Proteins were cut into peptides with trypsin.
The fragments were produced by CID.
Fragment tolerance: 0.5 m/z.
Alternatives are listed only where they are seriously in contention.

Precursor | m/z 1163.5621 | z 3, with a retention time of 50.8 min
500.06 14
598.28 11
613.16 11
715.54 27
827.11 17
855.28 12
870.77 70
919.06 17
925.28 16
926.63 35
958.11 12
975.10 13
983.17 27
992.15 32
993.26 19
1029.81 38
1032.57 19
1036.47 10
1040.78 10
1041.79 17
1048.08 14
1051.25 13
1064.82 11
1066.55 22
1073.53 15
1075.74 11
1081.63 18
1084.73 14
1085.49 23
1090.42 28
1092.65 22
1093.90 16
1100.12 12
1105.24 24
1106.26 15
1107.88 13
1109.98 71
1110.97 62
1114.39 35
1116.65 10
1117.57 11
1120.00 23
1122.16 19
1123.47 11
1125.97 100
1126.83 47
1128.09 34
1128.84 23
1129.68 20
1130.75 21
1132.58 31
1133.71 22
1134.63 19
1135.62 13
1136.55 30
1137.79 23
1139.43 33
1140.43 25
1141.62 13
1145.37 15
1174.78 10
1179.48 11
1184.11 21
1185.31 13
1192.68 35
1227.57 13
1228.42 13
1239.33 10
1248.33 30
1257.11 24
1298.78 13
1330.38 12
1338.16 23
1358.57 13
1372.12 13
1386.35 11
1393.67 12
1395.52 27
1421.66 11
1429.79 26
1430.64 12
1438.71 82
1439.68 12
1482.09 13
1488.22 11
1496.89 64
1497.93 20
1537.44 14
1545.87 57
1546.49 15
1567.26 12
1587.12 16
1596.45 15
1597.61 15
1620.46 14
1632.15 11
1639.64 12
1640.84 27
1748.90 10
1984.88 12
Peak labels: 598.28 [y5], 855.28 [y8], 926.63 [y9], 870.77 [y17^2], 992.15 [y19^2], 1041.79 [y20^2], 1085.49 [y21^2], 1128.84 [y22^2], 1192.68 [y23^2], 1257.11 [y24^2], 1338.16 [y25^2], 1395.52 [y26^2], 1438.71 [y27^2], 1545.87 [y29^2], 1596.45 [y30^2], 1639.64 [y31^2], 1125.97 [y32^3], 613.16 [b6], 1748.90 [b16], 1029.81 [b19^2], 1174.78 [b22^2], 1036.47 [y10-H2O], 1122.16 [b21-H2O^2]
Match: IPSTVDSNYQQSSVNQPVNAMSSQAAN(deam)ARPTPK
Confidence: 45%
Next best: IPSTVDSNYQQSSVNQPVN(deam)AMSSQAANARPTPK [40%]; IPSTVDSNYQQSSVNQPVNAMSSQ(deam)AANARPTPK [5%]
The peaks do not settle the modification site.